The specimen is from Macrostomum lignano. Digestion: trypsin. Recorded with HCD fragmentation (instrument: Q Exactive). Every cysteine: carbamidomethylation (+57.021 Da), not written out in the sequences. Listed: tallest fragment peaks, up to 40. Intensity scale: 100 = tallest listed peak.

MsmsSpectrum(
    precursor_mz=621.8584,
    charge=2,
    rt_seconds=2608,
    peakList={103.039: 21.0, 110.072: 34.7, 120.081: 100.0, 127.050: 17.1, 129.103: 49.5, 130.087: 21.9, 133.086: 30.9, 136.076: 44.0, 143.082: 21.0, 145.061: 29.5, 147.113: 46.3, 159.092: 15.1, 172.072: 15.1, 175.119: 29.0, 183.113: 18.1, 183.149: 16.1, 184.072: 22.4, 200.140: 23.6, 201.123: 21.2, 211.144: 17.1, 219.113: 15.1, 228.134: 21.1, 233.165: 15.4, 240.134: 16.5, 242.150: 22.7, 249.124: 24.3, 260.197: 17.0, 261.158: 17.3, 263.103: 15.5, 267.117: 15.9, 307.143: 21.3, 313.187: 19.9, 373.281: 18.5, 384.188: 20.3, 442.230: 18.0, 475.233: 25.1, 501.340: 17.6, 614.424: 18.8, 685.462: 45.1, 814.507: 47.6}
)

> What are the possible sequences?
1. GSGNLEAIQLIK	0.99

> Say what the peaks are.
127.050 b(2)-H2O+, 129.103 y(1)-H2O+, 130.087 y(1)-NH3+, 145.061 b(2)+, 147.113 y(1)+, 184.072 b(3)-H2O+, 260.197 y(2)+, 313.187 int. AIQ, 373.281 y(3)+, 442.230 int. EAIQ, 501.340 y(4)+, 614.424 y(5)+, 685.462 y(6)+, 814.507 y(7)+